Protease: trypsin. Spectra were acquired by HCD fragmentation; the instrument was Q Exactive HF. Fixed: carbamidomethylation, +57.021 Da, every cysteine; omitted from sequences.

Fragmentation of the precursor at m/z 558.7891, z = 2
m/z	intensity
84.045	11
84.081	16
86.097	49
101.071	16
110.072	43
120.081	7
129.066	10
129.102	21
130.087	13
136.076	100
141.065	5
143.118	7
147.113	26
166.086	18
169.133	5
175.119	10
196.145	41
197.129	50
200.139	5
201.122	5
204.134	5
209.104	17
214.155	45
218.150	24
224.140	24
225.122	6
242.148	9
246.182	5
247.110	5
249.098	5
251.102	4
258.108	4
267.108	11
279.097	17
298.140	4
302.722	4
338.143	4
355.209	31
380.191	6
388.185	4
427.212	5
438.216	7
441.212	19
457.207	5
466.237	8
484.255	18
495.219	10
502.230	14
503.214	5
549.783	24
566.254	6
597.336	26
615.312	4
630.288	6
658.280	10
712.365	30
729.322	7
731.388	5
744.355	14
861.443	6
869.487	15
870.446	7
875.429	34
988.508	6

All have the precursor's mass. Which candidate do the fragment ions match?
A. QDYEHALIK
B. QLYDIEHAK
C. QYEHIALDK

Result: B, QLYDIEHAK. Matching b and y ions: 2 for A, 10 for B and 2 for C.

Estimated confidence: 0.99
Identified fragments: 84.045: E-H2O immonium, 84.081: K-NH3 immonium, 86.097: L/I immonium, 101.071: a1+, 110.072: H immonium, 129.102: y1-H2O+, 130.087: y1-NH3+, 136.076: Y immonium, 147.113: y1+, 200.139: y2-H2O+, 201.122: y2-NH3+, 209.104: internal HA, 214.155: a2+, 218.150: y2+, 224.140: b2-H2O+, 225.122: b2-NH3+, 242.148: b2+, 249.098: internal EH-H2O, 251.102: internal YD-CO, 267.108: internal EH, 279.097: internal YD, 338.143: internal EHA, 355.209: y3+, 380.191: internal IEH, 388.185: b3-NH3+, 438.216: y7++, 441.212: b7-H2O++, 466.237: y4-H2O+, 484.255: y4+, 495.219: internal DIEH, 502.230: b4-H2O+, 503.214: b4-NH3+, 549.783: precursor-H2O++, 597.336: y5+, 615.312: b5-H2O+, 712.365: y6+, 744.355: b6-H2O+, 875.429: y7+, 988.508: y8+